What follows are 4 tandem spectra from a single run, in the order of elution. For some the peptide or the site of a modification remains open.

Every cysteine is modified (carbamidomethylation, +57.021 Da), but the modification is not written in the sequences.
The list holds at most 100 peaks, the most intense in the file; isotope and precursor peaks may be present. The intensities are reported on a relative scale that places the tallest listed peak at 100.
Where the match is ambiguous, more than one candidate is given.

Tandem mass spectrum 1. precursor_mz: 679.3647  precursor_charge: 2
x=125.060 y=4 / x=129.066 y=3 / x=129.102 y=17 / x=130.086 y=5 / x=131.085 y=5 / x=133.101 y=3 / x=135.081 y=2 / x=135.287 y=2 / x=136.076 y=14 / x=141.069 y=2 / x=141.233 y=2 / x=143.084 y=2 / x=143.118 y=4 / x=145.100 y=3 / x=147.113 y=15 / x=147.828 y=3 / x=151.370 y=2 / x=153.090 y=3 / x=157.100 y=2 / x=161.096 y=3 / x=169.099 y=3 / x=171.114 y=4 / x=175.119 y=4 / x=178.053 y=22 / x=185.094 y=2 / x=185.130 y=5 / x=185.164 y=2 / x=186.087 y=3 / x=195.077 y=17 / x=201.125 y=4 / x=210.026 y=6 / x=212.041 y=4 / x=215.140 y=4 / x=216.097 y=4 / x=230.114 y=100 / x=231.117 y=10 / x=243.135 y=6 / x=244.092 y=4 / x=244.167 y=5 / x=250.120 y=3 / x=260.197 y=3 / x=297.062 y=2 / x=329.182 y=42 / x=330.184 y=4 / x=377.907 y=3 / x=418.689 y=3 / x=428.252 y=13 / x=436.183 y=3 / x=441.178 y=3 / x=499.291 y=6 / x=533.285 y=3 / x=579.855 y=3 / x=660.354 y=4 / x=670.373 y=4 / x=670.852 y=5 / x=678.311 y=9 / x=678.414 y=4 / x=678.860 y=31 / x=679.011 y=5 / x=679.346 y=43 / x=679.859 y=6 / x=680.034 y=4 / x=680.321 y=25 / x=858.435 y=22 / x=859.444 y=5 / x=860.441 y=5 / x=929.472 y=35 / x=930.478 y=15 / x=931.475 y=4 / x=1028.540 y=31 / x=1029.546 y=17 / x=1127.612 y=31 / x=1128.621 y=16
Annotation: none
Leading candidate: no confident match

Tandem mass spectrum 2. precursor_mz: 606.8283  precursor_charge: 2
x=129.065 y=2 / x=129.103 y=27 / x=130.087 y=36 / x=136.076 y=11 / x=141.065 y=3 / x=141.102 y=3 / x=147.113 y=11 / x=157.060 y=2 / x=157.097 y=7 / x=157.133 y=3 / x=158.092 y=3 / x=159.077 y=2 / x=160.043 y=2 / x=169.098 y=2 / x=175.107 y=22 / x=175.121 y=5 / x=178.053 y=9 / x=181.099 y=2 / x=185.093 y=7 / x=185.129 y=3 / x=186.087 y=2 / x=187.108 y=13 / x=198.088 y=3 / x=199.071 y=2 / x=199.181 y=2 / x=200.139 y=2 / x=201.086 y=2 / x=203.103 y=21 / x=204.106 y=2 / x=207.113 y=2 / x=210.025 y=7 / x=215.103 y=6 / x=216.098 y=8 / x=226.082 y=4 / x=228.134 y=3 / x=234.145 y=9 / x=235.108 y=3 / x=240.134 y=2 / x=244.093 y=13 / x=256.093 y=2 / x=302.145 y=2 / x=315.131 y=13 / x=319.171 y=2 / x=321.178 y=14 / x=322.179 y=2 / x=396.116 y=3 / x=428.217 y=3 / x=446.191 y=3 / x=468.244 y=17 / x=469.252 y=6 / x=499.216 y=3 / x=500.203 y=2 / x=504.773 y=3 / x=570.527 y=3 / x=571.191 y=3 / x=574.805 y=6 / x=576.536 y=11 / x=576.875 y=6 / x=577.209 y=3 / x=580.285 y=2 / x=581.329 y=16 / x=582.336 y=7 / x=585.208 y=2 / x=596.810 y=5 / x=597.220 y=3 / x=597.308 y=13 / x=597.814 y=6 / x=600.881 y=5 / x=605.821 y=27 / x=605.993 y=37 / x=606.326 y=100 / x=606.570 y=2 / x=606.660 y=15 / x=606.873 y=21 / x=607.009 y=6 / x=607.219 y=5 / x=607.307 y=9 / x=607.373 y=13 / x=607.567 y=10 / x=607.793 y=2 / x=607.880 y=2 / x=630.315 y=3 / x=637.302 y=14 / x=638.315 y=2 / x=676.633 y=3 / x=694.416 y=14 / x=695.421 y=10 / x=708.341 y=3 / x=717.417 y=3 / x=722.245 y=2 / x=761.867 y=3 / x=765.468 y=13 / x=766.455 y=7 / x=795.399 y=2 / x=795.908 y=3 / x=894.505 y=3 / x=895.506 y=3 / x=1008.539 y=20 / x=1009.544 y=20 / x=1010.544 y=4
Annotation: y1 147.113, y2 234.145, y3 321.178, y4 468.244, y5 581.329, y6 694.416, y8 894.505, y9 1008.539, y9++ 504.773, b2 203.103, b4 446.191, b6 630.315, y1-H2O 129.103, y1-NH3 130.087, b2-H2O 185.093, b5-H2O 499.216, b5-NH3 500.203, a2 175.107, prec-H2O++ 596.810, prec-NH3++ 597.308, prec++ 605.821, internal NEA 315.131, internal NEAI 428.217, b2 M+1 204.106, y3 M+1 322.179, y5 M+1 582.336, prec-NH3++ M+1 597.814, prec++ M+1 606.326, y6 M+1 695.421, y8 M+1 895.506, y9 M+1 1009.544, y9 M+2 1010.544
Leading candidate: TTNEAIIFSSK via the M+2 peak
Assignment confidence: 0.90

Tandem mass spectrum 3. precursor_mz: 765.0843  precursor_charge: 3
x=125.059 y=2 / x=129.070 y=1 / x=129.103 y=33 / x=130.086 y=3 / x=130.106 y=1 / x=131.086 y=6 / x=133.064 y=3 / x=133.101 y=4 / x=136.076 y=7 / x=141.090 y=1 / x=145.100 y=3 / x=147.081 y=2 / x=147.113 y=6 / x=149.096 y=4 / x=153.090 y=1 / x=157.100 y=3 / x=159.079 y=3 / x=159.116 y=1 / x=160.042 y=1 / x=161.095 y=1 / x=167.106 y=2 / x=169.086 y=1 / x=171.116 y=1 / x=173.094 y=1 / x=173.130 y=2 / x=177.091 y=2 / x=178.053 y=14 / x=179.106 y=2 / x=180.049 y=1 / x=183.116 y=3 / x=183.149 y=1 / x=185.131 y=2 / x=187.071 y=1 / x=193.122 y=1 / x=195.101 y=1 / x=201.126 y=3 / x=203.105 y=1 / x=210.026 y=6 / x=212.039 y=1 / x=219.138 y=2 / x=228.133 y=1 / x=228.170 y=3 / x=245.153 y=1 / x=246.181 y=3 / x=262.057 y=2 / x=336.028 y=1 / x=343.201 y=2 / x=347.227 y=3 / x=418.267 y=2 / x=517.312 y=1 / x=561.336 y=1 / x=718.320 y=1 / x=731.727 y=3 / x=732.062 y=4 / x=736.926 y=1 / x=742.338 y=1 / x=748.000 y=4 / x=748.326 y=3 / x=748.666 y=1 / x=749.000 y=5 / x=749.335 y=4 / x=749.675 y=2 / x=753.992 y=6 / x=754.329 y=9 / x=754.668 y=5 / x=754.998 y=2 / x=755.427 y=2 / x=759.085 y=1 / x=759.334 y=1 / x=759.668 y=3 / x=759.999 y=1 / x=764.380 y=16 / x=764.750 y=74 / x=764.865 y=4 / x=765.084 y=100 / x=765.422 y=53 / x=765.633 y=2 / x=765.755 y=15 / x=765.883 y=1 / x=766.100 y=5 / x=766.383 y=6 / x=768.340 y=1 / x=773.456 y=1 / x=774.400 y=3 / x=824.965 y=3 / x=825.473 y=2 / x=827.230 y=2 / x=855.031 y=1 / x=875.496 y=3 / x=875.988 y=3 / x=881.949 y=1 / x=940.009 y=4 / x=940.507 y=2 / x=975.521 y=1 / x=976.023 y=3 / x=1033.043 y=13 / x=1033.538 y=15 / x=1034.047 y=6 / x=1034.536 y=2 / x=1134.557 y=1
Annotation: y1 147.113, y2 246.181, y3 347.227, y4 418.267, y8 773.456, y15++ 824.965, y16++ 875.496, y17++ 940.009, y18++ 975.521, y19++ 1033.043, y20+++ 731.727, b2 228.170, b3 343.201, y1-H2O 129.103, y1-NH3 130.086, y4-NH3++ 201.126, y8-H2O 755.427, prec-NH3+++ 759.085, prec+++ 764.750, Y immonium 136.076, y1-H2O M+1 130.106, y20+++ M+1 732.062, prec+++ M+1 765.084, prec+++ M+2 765.422, prec+++ M+3 765.755, y15++ M+1 825.473, y17++ M+1 940.507, y18++ M+1 976.023, y19++ M+1 1033.538, y19++ M+2 1034.047
Leading candidate: VKDAETFQRPIYAGNAIATVK via the M+1 peak
Assignment confidence: 0.99

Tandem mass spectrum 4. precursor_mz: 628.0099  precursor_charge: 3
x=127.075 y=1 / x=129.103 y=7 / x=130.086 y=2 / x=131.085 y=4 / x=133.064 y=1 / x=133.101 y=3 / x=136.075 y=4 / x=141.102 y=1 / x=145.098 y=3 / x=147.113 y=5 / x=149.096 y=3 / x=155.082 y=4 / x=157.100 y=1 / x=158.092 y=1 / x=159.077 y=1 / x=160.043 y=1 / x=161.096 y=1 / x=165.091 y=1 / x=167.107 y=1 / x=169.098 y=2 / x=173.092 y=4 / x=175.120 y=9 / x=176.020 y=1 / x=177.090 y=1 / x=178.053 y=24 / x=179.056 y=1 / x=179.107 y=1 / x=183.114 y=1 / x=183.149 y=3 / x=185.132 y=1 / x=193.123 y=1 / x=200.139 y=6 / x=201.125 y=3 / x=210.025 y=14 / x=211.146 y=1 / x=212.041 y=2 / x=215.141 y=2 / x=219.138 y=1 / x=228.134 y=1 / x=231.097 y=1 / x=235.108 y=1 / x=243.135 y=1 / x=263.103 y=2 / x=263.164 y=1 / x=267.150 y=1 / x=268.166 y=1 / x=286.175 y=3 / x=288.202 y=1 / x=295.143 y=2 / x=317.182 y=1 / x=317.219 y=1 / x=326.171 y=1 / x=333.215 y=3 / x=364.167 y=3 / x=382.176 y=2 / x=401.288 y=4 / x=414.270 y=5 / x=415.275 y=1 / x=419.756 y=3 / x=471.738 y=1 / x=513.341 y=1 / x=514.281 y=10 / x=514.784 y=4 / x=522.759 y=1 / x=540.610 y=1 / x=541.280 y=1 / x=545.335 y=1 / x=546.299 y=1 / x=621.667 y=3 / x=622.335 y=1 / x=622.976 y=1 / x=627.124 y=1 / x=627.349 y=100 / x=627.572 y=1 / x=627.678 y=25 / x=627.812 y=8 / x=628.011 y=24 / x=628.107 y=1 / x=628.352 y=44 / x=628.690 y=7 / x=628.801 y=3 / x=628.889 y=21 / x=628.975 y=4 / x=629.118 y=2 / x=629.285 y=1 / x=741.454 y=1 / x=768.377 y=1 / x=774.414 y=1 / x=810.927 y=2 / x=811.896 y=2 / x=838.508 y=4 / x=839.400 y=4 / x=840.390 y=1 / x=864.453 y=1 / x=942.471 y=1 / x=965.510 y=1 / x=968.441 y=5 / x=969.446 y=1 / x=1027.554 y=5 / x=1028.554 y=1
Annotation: y1 147.113, y3 317.219, y4 414.270, y5 513.341, y7 741.454, y8 838.508, y8++ 419.756, b8 942.471, b8++ 471.738, y1-H2O 129.103, y1-NH3 130.086, prec-H2O+++ 621.667, prec+++ 627.678, y4 M+1 415.275, prec+++ M+1 628.011
Leading candidate: KRGLENEDTPLDVPGLK via the M+1 peak
Assignment confidence: 0.90

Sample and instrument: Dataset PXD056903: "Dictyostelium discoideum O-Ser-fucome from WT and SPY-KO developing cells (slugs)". The sample was prepared from Dictyostelium discoideum. Conditions of this sample: strain: AX3; genotype: wild type; treatment: immunoprecipitation with anti-O-Ser-fucose antibody; extract: anti-FOS immunoprecipitate. The enzyme used for digestion was trypsin. How were the spectra acquired? On Q Exactive Plus, using HCD.